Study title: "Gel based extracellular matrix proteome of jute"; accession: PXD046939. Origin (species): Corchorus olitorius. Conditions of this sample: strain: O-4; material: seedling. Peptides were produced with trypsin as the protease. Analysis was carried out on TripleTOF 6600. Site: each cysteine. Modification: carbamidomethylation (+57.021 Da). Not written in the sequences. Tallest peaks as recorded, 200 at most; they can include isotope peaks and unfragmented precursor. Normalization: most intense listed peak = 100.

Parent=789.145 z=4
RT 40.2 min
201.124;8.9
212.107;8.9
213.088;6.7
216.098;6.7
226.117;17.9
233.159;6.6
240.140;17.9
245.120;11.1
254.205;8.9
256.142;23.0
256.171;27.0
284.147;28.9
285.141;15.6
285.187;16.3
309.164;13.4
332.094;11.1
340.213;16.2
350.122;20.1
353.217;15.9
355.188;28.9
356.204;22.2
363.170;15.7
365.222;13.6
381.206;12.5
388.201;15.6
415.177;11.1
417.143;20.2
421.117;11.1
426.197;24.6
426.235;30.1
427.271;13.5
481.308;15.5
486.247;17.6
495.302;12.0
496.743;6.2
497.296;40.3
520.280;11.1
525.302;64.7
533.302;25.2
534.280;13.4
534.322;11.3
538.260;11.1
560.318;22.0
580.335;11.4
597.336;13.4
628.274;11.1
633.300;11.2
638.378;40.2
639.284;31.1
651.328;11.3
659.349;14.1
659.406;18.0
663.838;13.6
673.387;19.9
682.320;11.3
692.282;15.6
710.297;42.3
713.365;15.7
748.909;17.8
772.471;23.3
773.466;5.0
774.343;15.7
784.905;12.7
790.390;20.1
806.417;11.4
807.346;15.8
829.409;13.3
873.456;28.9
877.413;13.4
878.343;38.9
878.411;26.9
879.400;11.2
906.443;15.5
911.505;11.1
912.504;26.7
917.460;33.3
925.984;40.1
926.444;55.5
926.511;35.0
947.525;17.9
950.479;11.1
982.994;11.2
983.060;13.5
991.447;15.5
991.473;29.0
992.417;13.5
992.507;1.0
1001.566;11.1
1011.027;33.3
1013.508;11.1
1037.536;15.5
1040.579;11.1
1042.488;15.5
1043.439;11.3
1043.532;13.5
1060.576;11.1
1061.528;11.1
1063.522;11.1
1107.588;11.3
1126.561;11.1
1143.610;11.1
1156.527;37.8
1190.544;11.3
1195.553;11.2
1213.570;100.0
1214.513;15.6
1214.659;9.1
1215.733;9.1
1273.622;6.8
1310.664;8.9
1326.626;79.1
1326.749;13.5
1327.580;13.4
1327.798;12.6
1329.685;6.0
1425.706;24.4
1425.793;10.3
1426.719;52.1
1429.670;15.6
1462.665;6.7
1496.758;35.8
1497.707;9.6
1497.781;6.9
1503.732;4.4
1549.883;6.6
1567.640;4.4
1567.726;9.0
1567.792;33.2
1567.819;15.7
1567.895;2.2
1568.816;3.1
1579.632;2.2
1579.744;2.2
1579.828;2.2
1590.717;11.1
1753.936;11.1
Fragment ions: 533.302 y5, 1042.488 y9, 1156.527 y10 +N, 1213.570 y11 +G, 1326.626 y12 +L, 663.838 y12++, 1425.706 y13 +V, 713.365 y13++, 1496.758 y14 +A, 1567.792 y15 +A, 877.413 y16++ +W, 925.984 y17++ +P, 1011.027 y19++ +GI, 710.297 b7, 807.346 b8 +P, 878.343 b9 +A, 991.447 b10 +I, 1190.544 b13 +AAG, 245.120 y2-NH3, 1195.553 y11-H2O, 917.460 y17-NH3++, 1037.536 y20-H2O++, 332.094 b3-H2O, 692.282 b7-H2O, 1126.561 b13-CH4SO, 784.905 parent-NH3++++, 353.217 internal-APAI, 1497.781 y14 iso1, 1568.816 y15 iso1
Best match: SM(+15.99)DAAFAPAIAAGIPWAAVLGNHDQEGTLSR (confidence 0.98)
Mods: oxidation on M2 | Formula: C138H213N39O44S | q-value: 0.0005 | Organism: Corchorus olitorius | Residues whose order the peaks leave open: S1-A7, H23-E26, G27-R31